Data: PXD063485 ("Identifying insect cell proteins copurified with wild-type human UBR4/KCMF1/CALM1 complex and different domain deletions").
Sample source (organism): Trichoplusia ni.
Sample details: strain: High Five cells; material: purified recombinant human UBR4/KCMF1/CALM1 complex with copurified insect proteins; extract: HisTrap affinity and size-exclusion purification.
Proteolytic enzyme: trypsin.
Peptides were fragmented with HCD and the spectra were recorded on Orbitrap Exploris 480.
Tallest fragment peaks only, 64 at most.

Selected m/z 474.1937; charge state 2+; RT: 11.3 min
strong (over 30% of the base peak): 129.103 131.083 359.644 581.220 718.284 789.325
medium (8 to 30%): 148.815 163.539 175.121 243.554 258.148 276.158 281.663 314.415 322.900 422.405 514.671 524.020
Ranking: {"ASAHDMC[Carbamidomethyl]R": "98%"}
Modified residues: carbamidomethylation on C7 | Elemental formula: C35H58N14O13S2 | Share of listed intensity explained: 57% | Cleavages seen: 4 of 7 | From protein: Histone deacetylase (LOC113503209, A0A7E5WJI4)
Matched peaks: 175.121 = y1 | 581.220 = y4 | 718.284 = y5 | 359.644 = y5 2+ | 789.325 = y6 | 131.083 = a2